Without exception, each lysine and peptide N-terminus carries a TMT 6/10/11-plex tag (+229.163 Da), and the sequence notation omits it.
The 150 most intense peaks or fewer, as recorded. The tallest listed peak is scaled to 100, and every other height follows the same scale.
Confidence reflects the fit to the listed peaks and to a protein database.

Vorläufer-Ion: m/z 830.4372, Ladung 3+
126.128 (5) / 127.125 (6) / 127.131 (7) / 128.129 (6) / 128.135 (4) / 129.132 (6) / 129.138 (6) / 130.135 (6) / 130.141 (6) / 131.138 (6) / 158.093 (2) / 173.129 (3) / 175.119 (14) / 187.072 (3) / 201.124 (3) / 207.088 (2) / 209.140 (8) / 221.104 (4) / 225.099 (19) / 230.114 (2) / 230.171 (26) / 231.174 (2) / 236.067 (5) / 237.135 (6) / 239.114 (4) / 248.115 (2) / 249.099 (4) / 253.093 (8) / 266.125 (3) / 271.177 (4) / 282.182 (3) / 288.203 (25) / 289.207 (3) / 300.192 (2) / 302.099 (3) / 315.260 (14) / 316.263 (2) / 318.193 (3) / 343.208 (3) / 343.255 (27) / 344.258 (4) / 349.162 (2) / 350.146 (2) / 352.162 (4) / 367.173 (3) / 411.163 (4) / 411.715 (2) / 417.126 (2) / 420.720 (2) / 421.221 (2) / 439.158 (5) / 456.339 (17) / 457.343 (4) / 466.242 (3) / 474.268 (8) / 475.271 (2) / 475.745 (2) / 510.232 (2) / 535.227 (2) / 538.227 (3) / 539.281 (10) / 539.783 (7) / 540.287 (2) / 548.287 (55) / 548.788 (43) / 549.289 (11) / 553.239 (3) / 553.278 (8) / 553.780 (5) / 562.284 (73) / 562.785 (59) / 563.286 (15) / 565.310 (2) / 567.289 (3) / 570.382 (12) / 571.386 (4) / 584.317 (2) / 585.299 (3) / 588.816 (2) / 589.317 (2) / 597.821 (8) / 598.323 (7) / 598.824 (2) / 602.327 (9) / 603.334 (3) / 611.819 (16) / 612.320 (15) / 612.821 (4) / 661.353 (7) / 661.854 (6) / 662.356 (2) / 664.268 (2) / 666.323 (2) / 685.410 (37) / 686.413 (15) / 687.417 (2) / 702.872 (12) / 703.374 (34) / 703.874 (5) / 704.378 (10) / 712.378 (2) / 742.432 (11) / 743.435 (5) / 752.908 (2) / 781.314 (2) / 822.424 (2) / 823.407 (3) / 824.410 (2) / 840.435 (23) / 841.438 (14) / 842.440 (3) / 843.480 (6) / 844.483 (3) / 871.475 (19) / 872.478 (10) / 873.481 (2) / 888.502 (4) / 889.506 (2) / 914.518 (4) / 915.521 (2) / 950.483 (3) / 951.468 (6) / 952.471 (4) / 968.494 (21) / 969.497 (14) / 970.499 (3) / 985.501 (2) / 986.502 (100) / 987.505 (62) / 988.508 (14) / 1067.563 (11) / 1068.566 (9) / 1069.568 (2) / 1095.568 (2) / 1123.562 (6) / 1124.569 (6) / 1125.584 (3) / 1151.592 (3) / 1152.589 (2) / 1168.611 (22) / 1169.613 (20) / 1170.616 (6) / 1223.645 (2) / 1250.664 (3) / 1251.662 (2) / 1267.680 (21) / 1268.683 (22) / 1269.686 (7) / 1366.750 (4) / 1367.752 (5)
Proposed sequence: ILNDGEDHVVTVQHTQGELR - confident
Molecular formula: C103[13C]4H174N31[15N]O36
Share of listed intensity explained: 84%
Backbone bonds with an ion: 18 of 19
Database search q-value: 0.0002
Neutral mass: 2488.290 Da
Order taken from the database: G17-E18
Peaks accounted for:
175.12: y1 +R
288.20: y2 +L
474.27: y4 +GE
602.33: y5 +Q
703.37: y6 +T
840.44: y7 +H
420.72: y7 2+
968.49: y8 +Q
1067.56: y9 +V
1168.61: y10 +T
1267.68: y11 +V
1366.75: y12 +V
343.26: b1 +I
456.34: b2 +L
570.38: b3 +N
685.41: b4 +D
742.43: b5 +G
871.48: b6 +E
986.50: b7 +D
1123.56: b8 +H
562.28: b8 2+
611.82: b9 2+ +V
661.35: b10 2+ +V
158.09: y1-NH3
271.18: y2-NH3
584.32: y5-H2O
585.30: y5-NH3
822.42: y7-H2O
823.41: y7-NH3
411.72: y7-H2O 2+
950.48: y8-H2O
951.47: y8-NH3
475.75: y8-H2O 2+
1151.59: y10-NH3
1250.66: y11-NH3
553.28: b8-H2O 2+
702.87: b11-H2O 2+
315.26: a1
843.48: a6
1095.57: a8
173.13: int. VT-CO
187.07: int. GE
201.12: int. VT
209.14: int. HV-CO
221.10: int. HT-H2O
225.10: int. DH-CO
230.11: int. TQ
237.14: int. HV
239.11: int. HT
253.09: int. DH
266.13: int. QH
282.18: int. VVT-H2O
300.19: int. VVT
302.10: int. DGE
349.16: int. QHT-H2O
352.16: int. DHV
367.17: int. QHT
417.13: int. DGED
439.16: int. GEDH
466.24: int. TVQH
230.17: cleaved tag
126.13: tag reporter
127.13: tag reporter
127.13: tag reporter
128.13: tag reporter
128.14: tag reporter
129.13: tag reporter
129.14: tag reporter
130.14: tag reporter
130.14: tag reporter
131.14: tag reporter
231.17: cleaved tag M+1
289.21: y2 M+1
316.26: a1 M+1
344.26: b1 M+1
421.22: y7 2+ M+1
457.34: b2 M+1
475.27: y4 M+1
553.78: b8-H2O 2+ M+1
562.79: b8 2+ M+1
563.29: b8 2+ M+2
571.39: b3 M+1
603.33: y5 M+1
612.32: b9 2+ M+1
612.82: b9 2+ M+2
661.85: b10 2+ M+1
662.36: b10 2+ M+2
686.41: b4 M+1
687.42: b4 M+2
704.38: y6 M+1
743.44: b5 M+1
824.41: y7-NH3 M+1
841.44: y7 M+1
842.44: y7 M+2
844.48: a6 M+1
872.48: b6 M+1
873.48: b6 M+2
952.47: y8-NH3 M+1
969.50: y8 M+1
970.50: y8 M+2
987.51: b7 M+1
988.51: b7 M+2
1068.57: y9 M+1
1069.57: y9 M+2
1124.57: b8 M+1
1152.59: y10-NH3 M+1
1169.61: y10 M+1
1170.62: y10 M+2
1251.66: y11-NH3 M+1
1268.68: y11 M+1
1269.69: y11 M+2
1367.75: y12 M+1

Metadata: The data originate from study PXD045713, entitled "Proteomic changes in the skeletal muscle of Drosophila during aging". The sample is from Drosophila melanogaster. Cleavage enzyme: trypsin. Acquisition: HCD on Orbitrap Fusion.